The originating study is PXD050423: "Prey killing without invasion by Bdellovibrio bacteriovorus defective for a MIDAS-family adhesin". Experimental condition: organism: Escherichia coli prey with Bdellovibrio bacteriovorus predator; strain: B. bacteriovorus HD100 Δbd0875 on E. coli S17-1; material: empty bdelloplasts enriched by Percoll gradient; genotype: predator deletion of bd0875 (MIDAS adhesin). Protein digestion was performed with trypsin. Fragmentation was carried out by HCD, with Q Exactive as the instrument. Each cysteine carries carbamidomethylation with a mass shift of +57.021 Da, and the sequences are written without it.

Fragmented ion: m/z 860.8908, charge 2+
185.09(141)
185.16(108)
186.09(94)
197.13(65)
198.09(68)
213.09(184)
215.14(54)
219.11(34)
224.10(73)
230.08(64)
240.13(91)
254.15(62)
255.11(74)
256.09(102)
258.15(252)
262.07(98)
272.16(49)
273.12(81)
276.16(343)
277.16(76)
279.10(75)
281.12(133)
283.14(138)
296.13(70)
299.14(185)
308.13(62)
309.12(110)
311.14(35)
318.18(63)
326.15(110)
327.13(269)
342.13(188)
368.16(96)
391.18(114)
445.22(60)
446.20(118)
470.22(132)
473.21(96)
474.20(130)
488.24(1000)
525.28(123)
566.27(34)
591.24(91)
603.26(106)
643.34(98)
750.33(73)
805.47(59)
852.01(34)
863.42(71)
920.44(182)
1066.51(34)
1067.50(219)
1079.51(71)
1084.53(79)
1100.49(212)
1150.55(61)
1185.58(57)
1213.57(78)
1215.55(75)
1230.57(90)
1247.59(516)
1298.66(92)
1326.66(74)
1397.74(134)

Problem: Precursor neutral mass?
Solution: Computed: 1719.767 Da. Method: (m/z − 1.00728) × 2.

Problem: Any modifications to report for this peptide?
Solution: Negative.

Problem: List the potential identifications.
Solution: QGSAFYFGLFDPDEK
P(correct): 0.90

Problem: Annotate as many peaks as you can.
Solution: {"y4": 488.24, "y2": 276.16, "b4-NH3": 327.13, "y2-H2O": 258.15, "y9": 1067.50, "PDE internal": 342.13, "DP internal": 213.09, "y8": 920.44, "DP-CO internal": 185.09, "FY-CO internal": 283.14, "y4-H2O": 470.22, "b5-NH3": 474.20, "y3": 391.18, "b4-H2O": 326.15, "y5": 603.26, "b3-NH3": 256.09, "YFG internal": 368.16, "b5-H2O": 473.21, "b2": 186.09, "y10": 1230.57, "b3": 273.12, "b11-H2O": 1215.55, "b3-H2O": 255.11, "y6": 750.33, "y7": 863.42, "FGL internal": 318.18, "FY internal": 311.14, "AF internal": 219.11}

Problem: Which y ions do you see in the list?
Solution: y2, y3, y4, y5, y6, y7, y8, y9 and y10.

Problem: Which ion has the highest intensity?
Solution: The peak at m/z 488.24 belongs to y4, i.e. the last 4 residues (PDEK), charge 1+.

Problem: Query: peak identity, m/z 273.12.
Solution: The ion observed at m/z 273.12 is b3. It represents the first 3 residues (QGS), charge 1+.

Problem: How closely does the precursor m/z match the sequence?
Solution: Computed m/z 860.8963, giving -6.4 ppm error.